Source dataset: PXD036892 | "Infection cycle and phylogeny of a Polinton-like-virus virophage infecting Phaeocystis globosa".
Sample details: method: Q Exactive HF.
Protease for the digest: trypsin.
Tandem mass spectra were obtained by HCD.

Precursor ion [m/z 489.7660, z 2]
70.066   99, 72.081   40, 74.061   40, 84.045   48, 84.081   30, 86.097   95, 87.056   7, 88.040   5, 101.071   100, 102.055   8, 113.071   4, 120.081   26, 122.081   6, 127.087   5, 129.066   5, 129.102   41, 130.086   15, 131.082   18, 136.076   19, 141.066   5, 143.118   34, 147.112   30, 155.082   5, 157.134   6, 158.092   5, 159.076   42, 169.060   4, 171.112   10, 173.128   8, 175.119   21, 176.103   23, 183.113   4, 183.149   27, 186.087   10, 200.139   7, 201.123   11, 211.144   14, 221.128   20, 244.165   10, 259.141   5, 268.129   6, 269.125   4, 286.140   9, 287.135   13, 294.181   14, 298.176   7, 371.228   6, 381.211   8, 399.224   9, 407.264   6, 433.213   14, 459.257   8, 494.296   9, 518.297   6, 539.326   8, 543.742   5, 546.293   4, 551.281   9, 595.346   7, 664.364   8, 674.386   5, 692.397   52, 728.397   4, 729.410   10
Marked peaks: 147.112 is y1, 294.181 is y2, 407.264 is y3, 494.296 is y4, 595.346 is y5, 298.176 is y5^2, 692.397 is y6, 159.076 is b2, 287.135 is b3, 129.102 is y1-18, 130.086 is y1-17, 674.386 is y6-18, 141.066 is b2-18, 269.125 is b3-18, 74.061 is a1, 131.082 is a2, 259.141 is a3, 158.092 is internal-GQ-28, 173.128 is internal-SL-28, 183.113 is internal-SL-18, 186.087 is internal-GQ, 201.123 is internal-SL, 268.129 is internal-PTS-18, 286.140 is internal-PTS, 399.224 is internal-PTSL, 546.293 is internal-PTSLF, 70.066 is imm P, 84.045 is imm Q-17, 84.081 is imm K-17, 86.097 is imm L/I, 101.071 is imm Q, 120.081 is imm F
Assignment: TGQPTSLFK [high, 99%]
Chemical formula: C44H71N11O14 | Theoretical neutral mass: 977.5182 Da | Precursor mass error: -0.8 ppm | Bond coverage: 7 of 8 | Residues the ladder does not order: T1-G2